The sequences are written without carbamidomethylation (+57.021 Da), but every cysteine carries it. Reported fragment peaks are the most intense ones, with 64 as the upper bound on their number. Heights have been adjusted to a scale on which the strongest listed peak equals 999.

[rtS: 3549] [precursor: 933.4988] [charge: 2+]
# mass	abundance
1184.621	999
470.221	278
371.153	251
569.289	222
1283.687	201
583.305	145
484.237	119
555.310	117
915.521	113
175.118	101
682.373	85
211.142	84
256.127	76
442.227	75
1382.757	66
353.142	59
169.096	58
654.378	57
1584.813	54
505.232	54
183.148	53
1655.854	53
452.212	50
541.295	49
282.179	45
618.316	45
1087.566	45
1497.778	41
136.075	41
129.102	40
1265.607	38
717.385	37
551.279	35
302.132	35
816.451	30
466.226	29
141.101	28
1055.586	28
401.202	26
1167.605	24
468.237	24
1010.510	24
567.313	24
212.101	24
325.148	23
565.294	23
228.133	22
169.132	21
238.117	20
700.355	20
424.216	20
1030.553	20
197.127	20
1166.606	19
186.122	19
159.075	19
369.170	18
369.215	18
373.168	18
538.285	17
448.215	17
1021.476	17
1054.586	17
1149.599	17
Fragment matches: y12+ at 1184.621, int PASDV at 470.221, int PASD at 371.153, int PASDVV at 569.289, y13+ at 1283.687, b6+ at 583.305, b5+ at 484.237, a6+ at 555.310, y9+ at 915.521, y1+ at 175.118, b7+ at 682.373, b2+ at 211.142, int PAS at 256.127, y14+ at 1382.757, int PA at 169.096, a7+ at 654.378, y16+ at 1584.813, y5+ at 505.232, a2+ at 183.148, y17+ at 1655.854, b3+ at 282.179, y6+ at 618.316, y11+ at 1087.566, y15+ at 1497.778, y7+ at 717.385, int SDV at 302.132, y8+ at 816.451, b5-H2O+ at 466.226, int PA-CO at 141.101, int SDVV at 401.202, y12-H2O+ 13C at 1167.605, int PGDVVV at 567.313, b6-H2O+ at 565.294, int VP-CO at 169.132, int PAS-H2O at 238.117, y7-NH3+ at 700.355, y10+ at 1030.553, int VP at 197.127, y12-H2O+ at 1166.606, int AS at 159.075, b4+ at 369.215, int ASDV at 373.168, y4+ at 448.215, b12+ at 1149.599
Peptide matches:
* IPASDVVPGDVVVLGTGDR (almost certain)
Modifications: none | Formula: C81H136N22O28 | Calculated mass: 1864.9894 Da | Precursor mass error: -3.4 ppm | Bonds covered: 15 of 18 | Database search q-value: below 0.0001 | From protein: Cation-transporting P-type ATPase N-terminal domain-containing protein (PHATRDRAFT_23629, B7GCD8) | Protein positions: 159-177 | Taxon: Phaeodactylum tricornutum | Neutral mass: 1864.983 Da

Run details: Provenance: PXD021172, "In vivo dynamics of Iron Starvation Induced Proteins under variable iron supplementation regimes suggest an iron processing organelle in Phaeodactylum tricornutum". The specimen is from Phaeodactylum tricornutum. Recorded for this sample: material: cells. Digestion of the proteins employed trypsin. Mass spectrometer used: Q Exactive Plus.